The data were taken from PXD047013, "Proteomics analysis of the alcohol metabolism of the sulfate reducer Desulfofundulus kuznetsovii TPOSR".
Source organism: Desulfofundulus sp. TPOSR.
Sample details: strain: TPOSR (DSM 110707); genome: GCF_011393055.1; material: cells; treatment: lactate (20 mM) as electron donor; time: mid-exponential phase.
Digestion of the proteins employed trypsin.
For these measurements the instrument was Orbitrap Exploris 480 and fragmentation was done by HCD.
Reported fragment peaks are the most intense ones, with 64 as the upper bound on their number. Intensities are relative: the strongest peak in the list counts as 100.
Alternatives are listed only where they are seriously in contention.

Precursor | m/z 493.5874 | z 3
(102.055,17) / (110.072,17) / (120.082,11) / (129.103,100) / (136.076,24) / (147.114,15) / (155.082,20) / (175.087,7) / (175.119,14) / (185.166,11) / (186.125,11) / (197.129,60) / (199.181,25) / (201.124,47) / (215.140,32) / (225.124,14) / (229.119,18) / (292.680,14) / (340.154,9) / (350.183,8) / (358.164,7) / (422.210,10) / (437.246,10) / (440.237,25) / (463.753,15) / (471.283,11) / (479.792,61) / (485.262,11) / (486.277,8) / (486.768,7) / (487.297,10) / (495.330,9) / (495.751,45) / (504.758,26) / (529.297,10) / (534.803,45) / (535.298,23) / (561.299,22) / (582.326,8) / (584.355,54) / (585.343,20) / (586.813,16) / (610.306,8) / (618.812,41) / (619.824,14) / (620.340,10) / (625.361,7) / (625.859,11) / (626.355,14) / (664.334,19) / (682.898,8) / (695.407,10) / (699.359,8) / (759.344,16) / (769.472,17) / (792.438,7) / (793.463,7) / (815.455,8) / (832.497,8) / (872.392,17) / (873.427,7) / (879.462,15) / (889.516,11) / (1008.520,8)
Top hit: ELDIESKELM(ox)QK (confidence 99%)
PTMs: oxidation on M10
Chemical formula: C62H107N15O24S
Calculated monoisotopic mass: 1477.7334 Da
Share of listed intensity explained: 38%
Bonds covered: 9 of 11
From protein: Translation initiation factor IF-2 (infB, A0A1M6B4N7)
Labelled peaks:
(102.055,17) a1 / (110.072,17) ? / (120.082,11) ? / (129.103,100) y1-H2O / (136.076,24) ? / (147.114,15) y1 / (155.082,20) ? / (175.087,7) ? / (175.119,14) ? / (185.166,11) ? / (186.125,11) ? / (197.129,60) ? / (199.181,25) ? / (201.124,47) ? / (215.140,32) a2 / (225.124,14) b2-H2O / (229.119,18) ? / (292.680,14) ? / (340.154,9) b3-H2O / (350.183,8) ? / (358.164,7) b3 / (422.210,10) y3 / (437.246,10) ? / (440.237,25) y7^2 / (463.753,15) ? / (471.283,11) ? / (479.792,61) ? / (485.262,11) ? / (486.277,8) ? / (486.768,7) ? / (487.297,10) ? / (495.330,9) ? / (495.751,45) y8-H2O^2 / (504.758,26) y8^2 / (529.297,10) ? / (534.803,45) ? / (535.298,23) y4 / (561.299,22) y9^2 / (582.326,8) ? / (584.355,54) ? / (585.343,20) ? / (586.813,16) y10-CH4SO^2 / (610.306,8) y10-NH3^2 / (618.812,41) y10^2 / (619.824,14) ? / (620.340,10) ? / (625.361,7) ? / (625.859,11) ? / (626.355,14) ? / (664.334,19) y5 / (682.898,8) ? / (695.407,10) ? / (699.359,8) ? / (759.344,16) ? / (769.472,17) ? / (792.438,7) y6 / (793.463,7) ? / (815.455,8) ? / (832.497,8) ? / (872.392,17) ? / (873.427,7) ? / (879.462,15) y7 / (889.516,11) ? / (1008.520,8) y8